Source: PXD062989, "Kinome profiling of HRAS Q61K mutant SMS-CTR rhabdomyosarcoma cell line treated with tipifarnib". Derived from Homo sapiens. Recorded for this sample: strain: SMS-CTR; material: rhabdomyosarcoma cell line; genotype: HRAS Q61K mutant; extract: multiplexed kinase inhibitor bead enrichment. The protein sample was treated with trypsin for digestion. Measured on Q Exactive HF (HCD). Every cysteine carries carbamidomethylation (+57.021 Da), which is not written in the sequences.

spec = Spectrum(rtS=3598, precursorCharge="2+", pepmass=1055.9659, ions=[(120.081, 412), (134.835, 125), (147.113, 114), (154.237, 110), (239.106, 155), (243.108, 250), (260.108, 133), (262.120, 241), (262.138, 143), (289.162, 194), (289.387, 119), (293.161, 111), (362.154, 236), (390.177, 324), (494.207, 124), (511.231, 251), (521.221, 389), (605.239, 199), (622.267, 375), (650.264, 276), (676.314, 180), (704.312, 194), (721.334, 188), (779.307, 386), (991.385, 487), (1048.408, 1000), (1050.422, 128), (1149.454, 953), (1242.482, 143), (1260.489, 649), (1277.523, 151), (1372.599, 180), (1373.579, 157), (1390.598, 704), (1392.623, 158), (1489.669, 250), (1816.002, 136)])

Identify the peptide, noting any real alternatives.
MTFNQVIQTGPDEEGSDDK - near certain, 99%

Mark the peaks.
147.113 -> y1 | 262.138 -> y2 | 521.221 -> y5 | 650.264 -> y6 | 779.307 -> y7 | 991.385 -> y9 | 1048.408 -> y10 | 1149.454 -> y11 | 1277.523 -> y12 | 1390.598 -> y13 | 1489.669 -> y14 | 494.207 -> b4 | 622.267 -> b5 | 721.334 -> b6 | 1260.489 -> y12-NH3 | 1372.599 -> y13-H2O | 1373.579 -> y13-NH3 | 362.154 -> b3-H2O | 605.239 -> b5-NH3 | 704.312 -> b6-NH3 | 243.108 -> int. NQ | 262.120 -> int. FN | 390.177 -> int. FNQ | 120.081 -> imm(F)